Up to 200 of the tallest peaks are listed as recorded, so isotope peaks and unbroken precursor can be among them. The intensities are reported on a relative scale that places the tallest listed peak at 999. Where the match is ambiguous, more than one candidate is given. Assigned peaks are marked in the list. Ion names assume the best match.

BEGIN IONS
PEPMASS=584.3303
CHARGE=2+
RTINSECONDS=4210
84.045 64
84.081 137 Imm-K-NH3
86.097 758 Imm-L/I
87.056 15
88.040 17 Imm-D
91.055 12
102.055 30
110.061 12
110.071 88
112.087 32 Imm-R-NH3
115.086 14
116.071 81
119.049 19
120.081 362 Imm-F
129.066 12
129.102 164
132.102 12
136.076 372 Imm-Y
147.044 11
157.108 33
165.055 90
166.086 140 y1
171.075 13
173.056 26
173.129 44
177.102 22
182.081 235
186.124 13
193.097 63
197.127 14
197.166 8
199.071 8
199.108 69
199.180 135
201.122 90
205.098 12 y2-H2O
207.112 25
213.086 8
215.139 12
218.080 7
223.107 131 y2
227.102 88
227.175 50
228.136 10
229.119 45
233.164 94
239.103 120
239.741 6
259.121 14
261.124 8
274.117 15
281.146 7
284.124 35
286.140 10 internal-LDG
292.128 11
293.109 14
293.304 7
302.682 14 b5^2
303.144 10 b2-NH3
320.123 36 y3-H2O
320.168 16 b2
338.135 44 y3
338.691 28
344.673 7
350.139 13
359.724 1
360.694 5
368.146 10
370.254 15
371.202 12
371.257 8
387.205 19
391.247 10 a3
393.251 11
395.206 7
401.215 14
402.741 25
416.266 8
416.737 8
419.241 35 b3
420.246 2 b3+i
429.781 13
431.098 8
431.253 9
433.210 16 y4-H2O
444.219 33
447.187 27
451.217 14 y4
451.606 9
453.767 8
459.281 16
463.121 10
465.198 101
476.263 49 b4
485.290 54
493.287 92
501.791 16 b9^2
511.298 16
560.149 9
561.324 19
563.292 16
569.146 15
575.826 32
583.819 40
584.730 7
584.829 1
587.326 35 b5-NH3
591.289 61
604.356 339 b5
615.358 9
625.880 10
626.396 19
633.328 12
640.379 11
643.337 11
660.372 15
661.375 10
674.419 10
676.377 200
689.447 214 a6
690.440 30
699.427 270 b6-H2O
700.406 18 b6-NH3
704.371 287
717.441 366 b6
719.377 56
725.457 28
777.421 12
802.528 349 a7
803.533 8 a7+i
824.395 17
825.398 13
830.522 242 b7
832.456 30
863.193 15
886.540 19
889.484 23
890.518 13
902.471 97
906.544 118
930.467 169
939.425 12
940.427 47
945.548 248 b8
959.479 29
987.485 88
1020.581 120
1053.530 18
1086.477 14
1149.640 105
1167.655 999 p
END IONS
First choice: RYVGKILDGF (almost certain, 99%)
Formula: C55H86N14O14; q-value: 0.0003; Protein's organism: Homo sapiens; Measured neutral mass: 1166.646 Da; Residues the ladder does not order: R1-Y2

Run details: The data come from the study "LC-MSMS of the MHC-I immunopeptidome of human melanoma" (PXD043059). Biological source: Homo sapiens. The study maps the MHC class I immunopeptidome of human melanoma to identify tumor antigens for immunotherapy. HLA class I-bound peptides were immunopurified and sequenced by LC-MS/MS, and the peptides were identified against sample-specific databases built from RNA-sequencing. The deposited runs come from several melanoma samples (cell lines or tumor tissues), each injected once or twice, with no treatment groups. Undigested sample; no protease applied. MS used: orbitrap.